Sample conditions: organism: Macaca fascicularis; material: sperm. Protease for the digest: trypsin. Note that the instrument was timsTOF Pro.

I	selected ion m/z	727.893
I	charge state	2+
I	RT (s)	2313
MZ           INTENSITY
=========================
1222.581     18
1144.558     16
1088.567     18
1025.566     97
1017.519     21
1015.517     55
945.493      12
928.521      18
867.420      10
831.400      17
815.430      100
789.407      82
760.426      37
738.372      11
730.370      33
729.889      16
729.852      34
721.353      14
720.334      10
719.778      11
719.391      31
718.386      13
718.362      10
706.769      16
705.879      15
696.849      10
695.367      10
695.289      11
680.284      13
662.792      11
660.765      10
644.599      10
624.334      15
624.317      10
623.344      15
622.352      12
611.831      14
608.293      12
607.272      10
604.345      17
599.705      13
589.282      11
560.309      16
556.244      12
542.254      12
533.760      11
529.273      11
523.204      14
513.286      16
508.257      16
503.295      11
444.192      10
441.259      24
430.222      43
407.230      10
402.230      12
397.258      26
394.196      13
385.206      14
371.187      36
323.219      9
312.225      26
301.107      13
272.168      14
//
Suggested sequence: LTNTPIPGTYHLK (0.99)
Chemical formula: C67H107N17O19
Calculated mass: 1453.7929 Da
Explained intensity: 33%
Cleavages seen: 6 of 12
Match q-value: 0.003
Specificity: one end was not made by the enzyme
Order not shown by the fragments: L1-T4, G8-T9, H11-K13
Labelled peaks: 397.258 (y3); 560.309 (y4); 718.386 (y6); 815.430 (y7); 928.521 (y8); 1025.566 (y9); 513.286 (y9^2); 430.222 (b4); 611.831 (y11-H2O^2); 622.352 (b6-H2O); 623.344 (b6-NH3); 402.230 (a4); 719.391 (precursor-NH3^2); 556.244 (internal-PGTYH)